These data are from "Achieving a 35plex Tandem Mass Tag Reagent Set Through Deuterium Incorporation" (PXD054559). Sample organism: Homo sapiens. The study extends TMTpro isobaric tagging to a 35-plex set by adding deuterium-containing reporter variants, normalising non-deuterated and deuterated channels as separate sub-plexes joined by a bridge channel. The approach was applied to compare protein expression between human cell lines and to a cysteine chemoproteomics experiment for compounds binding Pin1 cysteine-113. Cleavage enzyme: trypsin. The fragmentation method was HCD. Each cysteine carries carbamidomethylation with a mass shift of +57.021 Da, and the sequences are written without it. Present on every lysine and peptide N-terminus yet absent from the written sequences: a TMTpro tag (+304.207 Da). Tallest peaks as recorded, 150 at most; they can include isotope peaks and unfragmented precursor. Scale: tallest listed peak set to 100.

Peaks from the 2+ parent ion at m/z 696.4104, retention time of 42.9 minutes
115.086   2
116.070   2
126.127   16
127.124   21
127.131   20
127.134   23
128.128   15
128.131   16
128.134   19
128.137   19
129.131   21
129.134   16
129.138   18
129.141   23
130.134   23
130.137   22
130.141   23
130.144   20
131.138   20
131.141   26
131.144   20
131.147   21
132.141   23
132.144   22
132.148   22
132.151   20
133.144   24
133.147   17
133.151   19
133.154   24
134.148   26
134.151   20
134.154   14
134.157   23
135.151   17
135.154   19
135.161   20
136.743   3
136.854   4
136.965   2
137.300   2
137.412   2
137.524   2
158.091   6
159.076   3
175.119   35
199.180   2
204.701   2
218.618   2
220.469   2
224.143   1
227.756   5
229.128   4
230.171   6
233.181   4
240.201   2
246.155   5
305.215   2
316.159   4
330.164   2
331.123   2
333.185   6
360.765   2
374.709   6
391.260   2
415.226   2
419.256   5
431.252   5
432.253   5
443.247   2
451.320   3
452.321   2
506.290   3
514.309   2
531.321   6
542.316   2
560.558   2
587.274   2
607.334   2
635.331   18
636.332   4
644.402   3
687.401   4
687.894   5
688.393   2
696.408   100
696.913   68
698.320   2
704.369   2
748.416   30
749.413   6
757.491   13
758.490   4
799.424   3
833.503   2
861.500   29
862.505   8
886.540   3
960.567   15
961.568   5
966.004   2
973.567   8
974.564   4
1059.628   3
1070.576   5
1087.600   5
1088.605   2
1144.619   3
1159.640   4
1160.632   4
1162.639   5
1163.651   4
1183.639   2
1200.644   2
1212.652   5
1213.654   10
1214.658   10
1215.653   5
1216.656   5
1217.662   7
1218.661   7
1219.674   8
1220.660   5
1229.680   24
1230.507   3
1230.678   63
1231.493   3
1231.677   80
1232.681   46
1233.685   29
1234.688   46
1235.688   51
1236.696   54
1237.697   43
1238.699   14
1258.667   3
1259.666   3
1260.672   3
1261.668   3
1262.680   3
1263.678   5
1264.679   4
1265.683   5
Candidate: NSELLVVSAR (confidence 99%)
PTMs: only the fixed ones | Molecular formula: C54[13C]7H107N15[15N]2O19 | Precursor mass error: -3.0 ppm | Matched intensity: 63% | Bonds covered: 9 of 9 | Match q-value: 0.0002 | From protein: Nucleolar protein 14 (NOP14, P78316) | Position in protein: 644-653 | Species: Homo sapiens | Observed mass: 1390.806 Da
Fragment assignments: y1 = 175.12 | y2 = 246.16 | y3 = 333.19 | y5 = 531.32 | y6 = 644.40 | y7 = 757.49 | y8 = 886.54 | y9 = 973.57 | b1 = 419.26 | b2 = 506.29 | b3 = 635.33 | b4 = 748.42 | b5 = 861.50 | b6 = 960.57 | b7 = 1059.63 | y1-17 = 158.09 | y2-17 = 229.13 | y3-17 = 316.16 | y4-17 = 415.23 | a1 = 391.26 | a3 = 607.33 | a5 = 833.50 | parent-18^2 = 687.40 | parent-17^2 = 687.89 | parent^2 = 696.41 | internal SEL = 330.16 | internal SELL = 443.25 | cleaved tag = 305.22 | tag reporter = 126.13 | tag reporter = 127.12 | tag reporter = 127.13 | tag reporter = 127.13 | tag reporter = 128.13 | tag reporter = 128.13 | tag reporter = 128.13 | tag reporter = 128.14 | tag reporter = 129.13 | tag reporter = 129.13 | tag reporter = 129.14 | tag reporter = 129.14 | tag reporter = 130.13 | tag reporter = 130.14 | tag reporter = 130.14 | tag reporter = 130.14 | tag reporter = 131.14 | tag reporter = 131.14 | tag reporter = 131.14 | tag reporter = 131.15 | tag reporter = 132.14 | tag reporter = 132.14 | tag reporter = 132.15 | tag reporter = 132.15 | tag reporter = 133.14 | tag reporter = 133.15 | tag reporter = 133.15 | tag reporter = 133.15 | tag reporter = 134.15 | tag reporter = 134.15 | tag reporter = 134.15 | tag reporter = 134.16 | tag reporter = 135.15 | tag reporter = 135.15 | tag reporter = 135.16 | b3 isotope = 636.33 | parent-17^2 isotope = 688.39 | parent^2 isotope = 696.91 | b4 isotope = 749.41 | y7 isotope = 758.49 | b5 isotope = 862.51 | b6 isotope = 961.57 | y9 isotope = 974.56